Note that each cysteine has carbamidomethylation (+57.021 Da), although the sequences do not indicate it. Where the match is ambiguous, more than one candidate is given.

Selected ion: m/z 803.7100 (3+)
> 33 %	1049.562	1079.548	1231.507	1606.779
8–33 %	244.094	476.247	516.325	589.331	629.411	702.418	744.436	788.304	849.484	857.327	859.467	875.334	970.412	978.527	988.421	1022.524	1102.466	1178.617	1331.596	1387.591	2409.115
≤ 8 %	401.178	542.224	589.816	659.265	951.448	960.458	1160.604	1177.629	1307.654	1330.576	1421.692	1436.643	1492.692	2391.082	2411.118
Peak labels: 516.33 [y5], 629.41 [y6], 744.44 [y7], 859.47 [y8], 1022.52 [y9], 1079.55 [y10], 1178.62 [y11], 589.82 [y11++], 1307.65 [y12], 1421.69 [y13], 401.18 [b3], 659.27 [b5], 788.30 [b6], 875.33 [b7], 988.42 [b8], 1102.47 [b9], 1231.51 [b10], 1330.58 [b11], 1387.59 [b12], 1160.60 [y11-H2O], 857.33 [b7-H2O], 970.41 [b8-H2O], 2409.12 [precursor], 244.09 [internal NE]
Call: REDEEESLNEVGYDDIGGVRK
Conf.: 99%
PTMs: none
Explained intensity: 65%
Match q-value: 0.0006
Organism: Danio rerio
Precursor neutral mass: 2408.108 Da

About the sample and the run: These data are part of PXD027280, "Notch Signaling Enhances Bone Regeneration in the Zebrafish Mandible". Sample organism: Danio rerio. Homogenized mandible tissue protein (200 µg) digested by FASP with LysC and trypsin, C18 desalted; nanoUPLC 180 min reversed-phase gradient on Q Exactive HF, positive ESI, Top15 data-dependent HCD. Sample details: material: regenerating mandible tissue. Cleavage enzyme: trypsin. Spectra from Q Exactive HF. Where isotope peaks gave a fragment's charge, it was converted to its singly charged m/z.